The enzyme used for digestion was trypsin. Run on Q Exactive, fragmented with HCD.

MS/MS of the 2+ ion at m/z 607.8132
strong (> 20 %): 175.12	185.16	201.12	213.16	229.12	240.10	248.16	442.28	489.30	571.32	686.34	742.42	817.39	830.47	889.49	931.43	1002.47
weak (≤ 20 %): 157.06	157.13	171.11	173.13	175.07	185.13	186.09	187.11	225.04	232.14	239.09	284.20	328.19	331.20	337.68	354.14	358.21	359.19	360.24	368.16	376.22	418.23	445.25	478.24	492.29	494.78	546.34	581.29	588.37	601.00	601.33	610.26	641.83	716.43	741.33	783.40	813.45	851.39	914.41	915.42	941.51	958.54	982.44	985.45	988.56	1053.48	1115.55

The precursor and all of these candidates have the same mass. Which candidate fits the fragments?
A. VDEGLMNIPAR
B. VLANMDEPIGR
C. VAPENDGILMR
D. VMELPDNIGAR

B, VLANMDEPIGR. b and y ions matched to peaks: 2 for A, 11 for B, 3 for C and 2 for D.

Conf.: 0.99
Fragment annotation:
- y1, 175.12
- a2, 185.16
- b2, 213.16
- y2, 232.14
- b3, 284.20
- y4, 442.28
- y5, 571.32
- y6, 686.34
- y7, 817.39
- y8-NH3, 914.41
- y8, 931.43
- y9, 1002.47
- y10, 1115.55
Looks chimeric with: SSLAAEHAAAGNFDTAMR (3+, m/z 607.28): b2 175.07, b4 359.19, y4 478.24, y9 982.44, y10 1053.48